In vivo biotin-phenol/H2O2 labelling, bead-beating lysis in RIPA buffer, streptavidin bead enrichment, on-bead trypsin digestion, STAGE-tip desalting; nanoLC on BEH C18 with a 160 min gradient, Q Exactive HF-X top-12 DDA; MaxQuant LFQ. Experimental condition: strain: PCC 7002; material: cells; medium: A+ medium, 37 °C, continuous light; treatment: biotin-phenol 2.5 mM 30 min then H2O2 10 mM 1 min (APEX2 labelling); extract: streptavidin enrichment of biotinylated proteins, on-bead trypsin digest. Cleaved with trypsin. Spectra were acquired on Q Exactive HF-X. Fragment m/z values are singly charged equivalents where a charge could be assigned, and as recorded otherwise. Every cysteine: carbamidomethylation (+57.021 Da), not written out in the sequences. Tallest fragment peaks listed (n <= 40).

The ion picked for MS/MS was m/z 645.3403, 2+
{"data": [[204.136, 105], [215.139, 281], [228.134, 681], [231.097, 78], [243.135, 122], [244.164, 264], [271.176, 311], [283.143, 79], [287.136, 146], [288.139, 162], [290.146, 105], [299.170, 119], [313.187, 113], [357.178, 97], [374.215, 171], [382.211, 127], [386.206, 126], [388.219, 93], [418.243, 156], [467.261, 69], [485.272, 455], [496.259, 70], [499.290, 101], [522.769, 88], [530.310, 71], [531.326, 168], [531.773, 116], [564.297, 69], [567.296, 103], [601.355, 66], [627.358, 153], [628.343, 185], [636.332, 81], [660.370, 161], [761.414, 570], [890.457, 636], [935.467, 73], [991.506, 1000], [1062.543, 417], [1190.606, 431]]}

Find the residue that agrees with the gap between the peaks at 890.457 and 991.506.
Taking the difference yields 101.049, in agreement with threonine (T), residue mass 101.048.

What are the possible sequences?
VGAATETELKDR
Match probability: 99%

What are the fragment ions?
internal EL-CO	215.139
b(3)	228.134
internal TE	231.097
internal EL	243.135
a(4)	271.176
y(2)	290.146
b(4)	299.170
b(5)-H2O	382.211
y(3)	418.243
y(8)++	496.259
y(9)-H2O++	522.769
y(4)	531.326
y(9)++	531.773
y(10)++	567.296
precursor-H2O++	636.332
y(5)	660.370
y(6)	761.414
y(7)	890.457
y(8)	991.506
y(9)	1062.543
y(11)	1190.606